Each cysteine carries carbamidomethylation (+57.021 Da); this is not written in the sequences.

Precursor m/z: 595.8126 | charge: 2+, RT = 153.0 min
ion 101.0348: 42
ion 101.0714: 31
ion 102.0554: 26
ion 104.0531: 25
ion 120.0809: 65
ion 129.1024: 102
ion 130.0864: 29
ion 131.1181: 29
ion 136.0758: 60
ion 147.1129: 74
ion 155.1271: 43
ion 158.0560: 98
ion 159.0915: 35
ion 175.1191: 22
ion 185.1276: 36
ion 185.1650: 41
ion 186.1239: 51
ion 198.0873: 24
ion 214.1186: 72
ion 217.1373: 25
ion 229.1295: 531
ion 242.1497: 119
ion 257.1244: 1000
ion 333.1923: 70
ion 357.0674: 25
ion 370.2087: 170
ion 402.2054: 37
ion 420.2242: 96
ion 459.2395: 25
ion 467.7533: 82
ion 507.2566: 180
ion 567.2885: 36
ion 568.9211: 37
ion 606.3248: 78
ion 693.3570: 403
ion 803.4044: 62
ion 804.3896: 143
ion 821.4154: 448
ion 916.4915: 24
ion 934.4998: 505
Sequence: (carb)-GGVIQSVSSWK
Probability correct: 0.99
Elemental formula: C52H83N15O17 | Intensity explained: 88% | Protein match: Protein ARK2N (ARK2N, Q96B23) | Residues: 348-358
Peak annotations: b1 101.0348 | imm Q 101.0714 | y1-H2O 129.1024 | y1-NH3 130.0864 | y1 147.1129 | b2 158.0560 | imm W 159.0915 | a3 229.1295 | internal IQ 242.1497 | b3 257.1244 | y2 333.1923 | b4 370.2087 | y7-H2O²⁺ 402.2054 | y3 420.2242 | y8-NH3²⁺ 459.2395 | y8²⁺ 467.7533 | y4 507.2566 | b6-H2O 567.2885 | y5 606.3248 | y6 693.3570 | y7-H2O 803.4044 | y7-NH3 804.3896 | y7 821.4154 | y8-H2O 916.4915 | y8 934.4998

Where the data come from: Sampled organism(s): Homo sapiens. Sample details: material: cells; strain: 143B.TK- and its rho0 derivative (mixed); method: SILAC labelling, Q Exactive; silac mix: rho0 cells versus parental 143B.TK- cells. The proteins had been digested by trypsin. The technique used to fragment the peptides was HCD.